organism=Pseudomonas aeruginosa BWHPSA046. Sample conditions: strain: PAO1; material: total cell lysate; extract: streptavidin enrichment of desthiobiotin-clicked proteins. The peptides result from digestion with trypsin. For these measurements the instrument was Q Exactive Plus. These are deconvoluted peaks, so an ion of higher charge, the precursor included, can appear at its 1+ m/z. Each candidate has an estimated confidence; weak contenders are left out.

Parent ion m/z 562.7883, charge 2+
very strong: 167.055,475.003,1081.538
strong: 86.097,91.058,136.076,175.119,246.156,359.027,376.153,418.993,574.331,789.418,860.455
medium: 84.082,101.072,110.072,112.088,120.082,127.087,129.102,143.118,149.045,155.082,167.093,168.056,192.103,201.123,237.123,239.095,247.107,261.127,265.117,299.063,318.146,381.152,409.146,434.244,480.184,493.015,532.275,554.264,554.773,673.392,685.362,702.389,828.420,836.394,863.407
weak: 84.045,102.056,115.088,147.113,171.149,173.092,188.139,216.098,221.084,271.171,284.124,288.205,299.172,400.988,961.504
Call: YTASQGTALGR - 99%
PTMs: none | Molecular formula: C47H77N15O17 | Monoisotopic mass: 1123.5622 Da | Explained intensity: 26% | Bond coverage: 6 of 10 | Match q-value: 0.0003
Fragment matches:
84.045 immonium Q-NH3
86.097 immonium L/I
101.072 immonium Q
112.088 immonium R-NH3
136.076 immonium Y
175.119 y1+
237.123 a2+
247.107 b2-H2O+
265.117 b2+
318.146 b3-H2O+
574.331 y6+
685.362 y7-NH3+
702.389 y7+
789.418 y8+
860.455 y9+
961.504 y10+